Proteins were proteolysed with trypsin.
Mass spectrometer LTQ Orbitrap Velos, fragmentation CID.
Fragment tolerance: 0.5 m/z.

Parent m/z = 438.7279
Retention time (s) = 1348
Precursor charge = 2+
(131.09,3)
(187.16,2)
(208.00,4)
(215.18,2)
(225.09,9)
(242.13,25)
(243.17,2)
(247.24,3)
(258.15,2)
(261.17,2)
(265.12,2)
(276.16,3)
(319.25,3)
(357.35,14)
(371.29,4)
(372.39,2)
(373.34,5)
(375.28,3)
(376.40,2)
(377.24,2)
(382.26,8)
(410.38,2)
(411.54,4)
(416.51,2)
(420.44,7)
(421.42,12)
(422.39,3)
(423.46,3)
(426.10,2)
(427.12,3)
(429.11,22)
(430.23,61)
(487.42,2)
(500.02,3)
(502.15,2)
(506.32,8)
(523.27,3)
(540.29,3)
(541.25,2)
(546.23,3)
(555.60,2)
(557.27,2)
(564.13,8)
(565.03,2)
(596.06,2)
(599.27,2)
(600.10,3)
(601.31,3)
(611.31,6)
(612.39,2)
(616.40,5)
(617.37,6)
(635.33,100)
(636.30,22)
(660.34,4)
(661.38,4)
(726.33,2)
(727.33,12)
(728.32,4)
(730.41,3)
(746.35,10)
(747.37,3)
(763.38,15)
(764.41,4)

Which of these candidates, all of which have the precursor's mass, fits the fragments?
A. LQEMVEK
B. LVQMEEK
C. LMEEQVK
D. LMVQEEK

A

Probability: 0.99
Fragment assignments: y2+ at 276.16; y3+ at 375.28; y4+ at 506.32; y5+ at 635.33; y6+ at 763.38; y6++ at 382.26; b2+ at 242.13; b3+ at 371.29; b5+ at 601.31; b6+ at 730.41; y2-H2O+ at 258.15; y5-H2O+ at 617.37; y6-NH3+ at 746.35; b2-NH3+ at 225.09; y5+ isotope at 636.30; y6-NH3+ isotope at 747.37; y6+ isotope at 764.41